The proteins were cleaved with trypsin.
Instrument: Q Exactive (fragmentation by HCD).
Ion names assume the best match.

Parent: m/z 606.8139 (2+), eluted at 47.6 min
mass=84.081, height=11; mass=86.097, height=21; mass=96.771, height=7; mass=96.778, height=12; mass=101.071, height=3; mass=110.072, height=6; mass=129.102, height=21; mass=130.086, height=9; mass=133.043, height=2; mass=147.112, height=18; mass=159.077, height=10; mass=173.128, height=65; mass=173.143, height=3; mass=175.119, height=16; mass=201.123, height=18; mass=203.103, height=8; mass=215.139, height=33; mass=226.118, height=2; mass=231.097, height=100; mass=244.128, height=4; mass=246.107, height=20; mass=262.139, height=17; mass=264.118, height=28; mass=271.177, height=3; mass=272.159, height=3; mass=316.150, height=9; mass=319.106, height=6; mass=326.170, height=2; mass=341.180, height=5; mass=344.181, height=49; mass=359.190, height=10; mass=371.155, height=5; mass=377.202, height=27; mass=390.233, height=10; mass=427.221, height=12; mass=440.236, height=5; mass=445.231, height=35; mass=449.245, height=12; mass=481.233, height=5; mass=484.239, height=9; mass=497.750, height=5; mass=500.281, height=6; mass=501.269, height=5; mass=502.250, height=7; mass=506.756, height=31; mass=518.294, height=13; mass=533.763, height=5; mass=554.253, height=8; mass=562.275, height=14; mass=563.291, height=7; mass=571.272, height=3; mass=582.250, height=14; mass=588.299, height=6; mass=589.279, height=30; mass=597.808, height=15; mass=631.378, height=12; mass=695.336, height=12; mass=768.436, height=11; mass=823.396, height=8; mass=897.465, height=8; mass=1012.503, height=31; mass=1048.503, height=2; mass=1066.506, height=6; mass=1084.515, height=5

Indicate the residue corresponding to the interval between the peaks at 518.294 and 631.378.
The difference is 113.084, which corresponds to leucine or isoleucine (L/I), residue mass 113.084.

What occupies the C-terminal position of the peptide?
K, that is, lysine.

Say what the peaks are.
147.112 → y1 +K
262.139 → y2 +D
390.233 → y3 +K
518.294 → y4 +Q
631.378 → y5 +I
768.436 → y6 +H
449.245 → y7++ +E
1012.503 → y8 +D
506.756 → y8++
563.291 → y9++ +I
201.123 → b2 +SI
316.150 → b3 +D
582.250 → b5 +EH
695.336 → b6 +I
823.396 → b7 +Q
1066.506 → b9 +KD
533.763 → b9++
129.102 → y1-H2O
130.086 → y1-NH3
244.128 → y2-H2O
500.281 → y4-H2O
501.269 → y4-NH3
440.236 → y7-H2O++
497.750 → y8-H2O++
1048.503 → b9-H2O
173.128 → a2
554.253 → a5
597.808 → p-H2O++
84.081 → immonium K-NH3
86.097 → immonium L/I
101.071 → immonium Q
110.072 → immonium H

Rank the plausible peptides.
SIDEHIQKDK - 99%

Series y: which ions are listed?
y1, y2, y3, y4, y5, y6, y7, y8 and y9.

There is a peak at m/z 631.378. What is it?
m/z 631.378 represents y5, namely the last 5 residues (IQKDK), charge 1+.